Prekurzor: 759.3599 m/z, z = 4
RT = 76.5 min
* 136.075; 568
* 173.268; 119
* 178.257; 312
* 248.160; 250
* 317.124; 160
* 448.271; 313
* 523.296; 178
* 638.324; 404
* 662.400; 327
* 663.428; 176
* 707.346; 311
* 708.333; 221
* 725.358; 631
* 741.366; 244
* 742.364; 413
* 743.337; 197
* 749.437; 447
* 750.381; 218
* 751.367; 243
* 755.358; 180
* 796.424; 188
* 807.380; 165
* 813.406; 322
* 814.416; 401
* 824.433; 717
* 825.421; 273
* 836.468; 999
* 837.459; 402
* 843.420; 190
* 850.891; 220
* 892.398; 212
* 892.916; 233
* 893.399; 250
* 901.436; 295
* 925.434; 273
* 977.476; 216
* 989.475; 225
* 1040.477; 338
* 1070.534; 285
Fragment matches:
248.160,y2
448.271,y4
662.400,y6
749.437,y7
836.468,y8
1070.534,y10
523.296,b5
638.324,b6
725.358,b7
824.433,b8
807.380,b15^2
850.891,b16^2
925.434,y17-NH3^2
707.346,b7-H2O
708.333,b7-NH3
892.398,b17-H2O^2
892.916,b17-NH3^2
796.424,a8
136.075,immonium Y
Top hit: RD[Dehydrated]GVLDSVTDQDSKDSTYSM[Oxidation]SSTLSLTK [less likely]

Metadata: Proteolysis was carried out with trypsin. Fragmentation method: HCD.